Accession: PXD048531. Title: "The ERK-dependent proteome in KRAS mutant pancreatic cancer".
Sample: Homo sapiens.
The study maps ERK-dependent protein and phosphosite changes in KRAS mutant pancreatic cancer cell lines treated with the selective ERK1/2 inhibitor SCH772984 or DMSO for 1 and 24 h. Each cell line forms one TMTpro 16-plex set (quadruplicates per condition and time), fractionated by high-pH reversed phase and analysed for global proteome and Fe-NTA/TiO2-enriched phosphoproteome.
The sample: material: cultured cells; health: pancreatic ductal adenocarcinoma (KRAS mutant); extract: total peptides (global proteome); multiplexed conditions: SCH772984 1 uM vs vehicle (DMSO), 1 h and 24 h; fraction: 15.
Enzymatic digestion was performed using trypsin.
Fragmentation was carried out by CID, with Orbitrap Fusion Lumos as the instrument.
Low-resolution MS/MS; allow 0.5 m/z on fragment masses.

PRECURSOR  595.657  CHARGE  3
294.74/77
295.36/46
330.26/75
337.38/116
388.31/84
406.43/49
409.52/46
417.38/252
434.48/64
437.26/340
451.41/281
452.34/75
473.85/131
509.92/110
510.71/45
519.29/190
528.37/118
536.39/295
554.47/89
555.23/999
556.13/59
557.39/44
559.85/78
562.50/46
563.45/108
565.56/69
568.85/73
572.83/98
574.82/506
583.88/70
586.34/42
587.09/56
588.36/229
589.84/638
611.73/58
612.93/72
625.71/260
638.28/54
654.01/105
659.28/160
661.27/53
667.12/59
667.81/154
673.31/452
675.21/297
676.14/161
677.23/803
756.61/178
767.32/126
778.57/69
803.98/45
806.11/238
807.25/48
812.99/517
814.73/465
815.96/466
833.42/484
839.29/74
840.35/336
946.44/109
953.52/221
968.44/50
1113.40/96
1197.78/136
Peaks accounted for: [(294.74, "y2²⁺"), (330.26, "y3²⁺"), (409.52, "y5²⁺"), (451.41, "y1"), (509.92, "y7²⁺"), (519.29, "b6-H2O²⁺"), (528.37, "b6²⁺"), (588.36, "y2"), (589.84, "prec-H2O³⁺"), (638.28, "b2"), (667.81, "b9²⁺ or y9²⁺"), (767.32, "b3"), (968.44, "b5"), (1197.78, "b8")]
Top hit: [TMTpro]-FWESNSAAHK[TMTpro]
Certainty: 99%
PTMs: a TMTpro tag on the N-terminus and a TMTpro tag on K10
Calculated monoisotopic mass: 1783.9503 Da
Intensity explained: 19%
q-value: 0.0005
Protein: RRP12-like protein (RRP12, Q5JTH9)
Position in protein: 113-122
Species: Homo sapiens
Order taken from the database: F1-W2, S4-N5